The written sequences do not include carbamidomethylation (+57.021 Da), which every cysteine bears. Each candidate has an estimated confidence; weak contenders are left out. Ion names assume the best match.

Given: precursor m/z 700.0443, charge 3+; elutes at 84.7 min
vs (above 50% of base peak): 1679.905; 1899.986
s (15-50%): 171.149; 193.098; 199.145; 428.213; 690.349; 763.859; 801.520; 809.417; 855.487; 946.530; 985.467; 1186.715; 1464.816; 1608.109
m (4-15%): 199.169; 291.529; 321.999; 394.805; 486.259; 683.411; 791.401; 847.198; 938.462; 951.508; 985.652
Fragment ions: y7 (801.520); y9 +AI (985.652); y11 +SN (1186.715); y13 +DY (1464.816); y15 +SQ (1679.905); y17 +GY (1899.986); b2 +VV (199.145); a2 (171.149)
Peptide: VVGYSQDYSNAIVEAVKKK
Probability: 90%
Other candidates: none in contention
Modified residues: none
Monoisotopic mass: 2097.1106 Da
Error: +0.2 ppm
Explained intensity: 51%
Bond coverage: 6 of 18

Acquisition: Sample from Salmonella enterica subsp. enterica serovar Typhimurium str. 14028S. The peptides come from proteins digested with trypsin. The instrument was Q Exactive.